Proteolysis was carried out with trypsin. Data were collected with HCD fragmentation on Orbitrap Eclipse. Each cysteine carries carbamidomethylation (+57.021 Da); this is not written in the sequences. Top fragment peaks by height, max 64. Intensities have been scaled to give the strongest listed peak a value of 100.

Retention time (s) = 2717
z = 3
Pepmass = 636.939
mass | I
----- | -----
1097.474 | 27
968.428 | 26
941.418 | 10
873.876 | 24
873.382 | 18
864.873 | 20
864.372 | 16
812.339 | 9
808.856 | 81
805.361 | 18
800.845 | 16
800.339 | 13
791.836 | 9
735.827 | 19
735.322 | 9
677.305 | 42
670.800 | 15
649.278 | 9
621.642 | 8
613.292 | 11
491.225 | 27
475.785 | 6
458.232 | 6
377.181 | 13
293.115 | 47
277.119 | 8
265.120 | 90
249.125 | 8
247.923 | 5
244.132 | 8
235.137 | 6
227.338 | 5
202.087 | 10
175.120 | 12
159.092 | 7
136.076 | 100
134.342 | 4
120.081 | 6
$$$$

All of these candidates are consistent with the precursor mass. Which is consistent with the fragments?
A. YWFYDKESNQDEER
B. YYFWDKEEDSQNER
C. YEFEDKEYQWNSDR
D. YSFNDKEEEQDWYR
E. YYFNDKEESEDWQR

Best fit: C

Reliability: 99%
Annotated peaks: 120.081 (imm(F)), 136.076 (imm(Y)), 159.092 (imm(W)), 175.120 (y1), 244.132 (int. DK), 249.125 (int. EF-CO), 265.120 (a2), 277.119 (int. EF), 293.115 (b2), 377.181 (y3), 491.225 (y4), 613.292 (y9²⁺), 670.800 (y10²⁺), 677.305 (y5), 735.322 (y11²⁺), 800.339 (y12-NH3²⁺), 800.845 (y12-NH3²⁺ iso1), 805.361 (y6), 808.856 (y12²⁺), 864.372 (y13-H2O²⁺), 864.873 (y13-NH3²⁺), 873.382 (y13²⁺), 873.876 (y13²⁺ iso1), 968.428 (y7), 1097.474 (y8)